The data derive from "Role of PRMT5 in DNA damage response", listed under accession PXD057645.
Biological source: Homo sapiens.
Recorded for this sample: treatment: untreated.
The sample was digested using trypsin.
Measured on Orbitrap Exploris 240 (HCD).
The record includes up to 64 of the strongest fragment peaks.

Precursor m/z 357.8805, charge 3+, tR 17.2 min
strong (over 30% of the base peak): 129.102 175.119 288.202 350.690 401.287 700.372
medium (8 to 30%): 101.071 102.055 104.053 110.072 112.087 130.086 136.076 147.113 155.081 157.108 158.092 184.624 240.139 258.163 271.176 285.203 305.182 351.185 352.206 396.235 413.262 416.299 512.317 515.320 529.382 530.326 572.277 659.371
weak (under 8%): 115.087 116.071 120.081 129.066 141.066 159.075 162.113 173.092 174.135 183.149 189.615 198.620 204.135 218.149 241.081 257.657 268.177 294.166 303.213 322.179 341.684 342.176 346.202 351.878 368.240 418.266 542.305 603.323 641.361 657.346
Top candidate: RKQEELLR
Confidence in the match: 99%
Competing matches: none found
Mods: none
Molecular formula: C45H82N16O14
Theoretical neutral mass: 1070.6196 Da
Mass error: +0.0 ppm
Explained intensity: 39%
Bond coverage: 6 of 7
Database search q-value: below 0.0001
Protein match: GRB10-interacting GYF protein 2 (GIGYF2, Q6Y7W6)
Residues: 834-841
Species: Homo sapiens
Observed mass: 1070.620 Da
Stretches of unproven order: R1-K2
Fragment ions: 101.071 imm Q | 102.055 imm E | 112.087 imm R-NH3 | 157.108 y1-H2O | 158.092 y1-NH3 | 175.119 y1 | 198.620 b3-NH3++ | 268.177 b2-NH3 | 271.176 y2-NH3 | 285.203 b2 | 288.202 y2 | 351.878 p-H2O+++ | 352.206 p-NH3+++ | 396.235 b3-NH3 | 401.287 y3 | 413.262 b3 | 512.317 y4-H2O | 530.326 y4 | 542.305 b4 | 641.361 y5-H2O | 659.371 y5